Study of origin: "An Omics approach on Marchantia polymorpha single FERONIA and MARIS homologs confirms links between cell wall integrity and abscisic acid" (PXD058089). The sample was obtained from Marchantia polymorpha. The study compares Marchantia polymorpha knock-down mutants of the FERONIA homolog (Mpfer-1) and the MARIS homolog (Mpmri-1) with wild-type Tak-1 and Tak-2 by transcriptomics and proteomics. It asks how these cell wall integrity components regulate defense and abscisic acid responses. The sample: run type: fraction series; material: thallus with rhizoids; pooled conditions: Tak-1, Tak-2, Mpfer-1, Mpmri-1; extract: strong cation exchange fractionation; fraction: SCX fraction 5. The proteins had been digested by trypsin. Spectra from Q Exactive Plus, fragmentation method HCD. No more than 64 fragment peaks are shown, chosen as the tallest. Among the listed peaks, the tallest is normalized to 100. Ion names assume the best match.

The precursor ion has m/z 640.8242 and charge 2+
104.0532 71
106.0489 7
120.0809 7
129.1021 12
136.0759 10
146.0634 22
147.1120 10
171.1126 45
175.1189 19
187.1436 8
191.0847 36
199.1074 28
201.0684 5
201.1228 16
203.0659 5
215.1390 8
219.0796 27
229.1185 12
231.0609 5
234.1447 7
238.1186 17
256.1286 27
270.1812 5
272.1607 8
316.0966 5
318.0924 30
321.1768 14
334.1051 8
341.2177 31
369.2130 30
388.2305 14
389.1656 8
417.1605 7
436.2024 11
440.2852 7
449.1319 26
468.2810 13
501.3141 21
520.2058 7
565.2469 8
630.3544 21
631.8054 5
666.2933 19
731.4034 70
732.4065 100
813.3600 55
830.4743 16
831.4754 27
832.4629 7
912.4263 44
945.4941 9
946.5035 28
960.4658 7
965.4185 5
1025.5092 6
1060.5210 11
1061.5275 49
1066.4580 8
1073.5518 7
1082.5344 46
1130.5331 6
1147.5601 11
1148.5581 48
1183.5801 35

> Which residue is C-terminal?
Lysine, i.e. K.

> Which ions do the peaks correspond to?
147.1120 is y1 | 234.1447 is y2 | 321.1768 is y3 | 436.2024 is y4 | 565.2469 is y5 | 666.2933 is y6 | 813.3600 is y7 | 912.4263 is y8 | 1025.5092 is y9 | 1082.5344 is y10 | 1183.5801 is y11 | 199.1074 is b2 | 256.1286 is b3 | 369.2130 is b4 | 468.2810 is b5 | 960.4658 is b9 | 129.1021 is y1-H2O | 238.1186 is b3-H2O | 171.1126 is a2 | 341.2177 is a4 | 440.2852 is a5 | 270.1812 is GLV internal | 272.1607 is TGL internal | 120.0809 is immonium F

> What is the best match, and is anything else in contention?
PTGLVFTEDSSK
How sure: very high, 99%

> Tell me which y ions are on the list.
y1, y2, y3, y4, y5, y6, y7, y8, y9, y10 and y11.

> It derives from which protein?
Uncharacterized protein (AXG93_4757s1020, A0A176W3Q0), residues 200 to 211 (not unique: other genes encoding it, 2).

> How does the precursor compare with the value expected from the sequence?
theoretical_mz=640.8221; error=+3.3 ppm.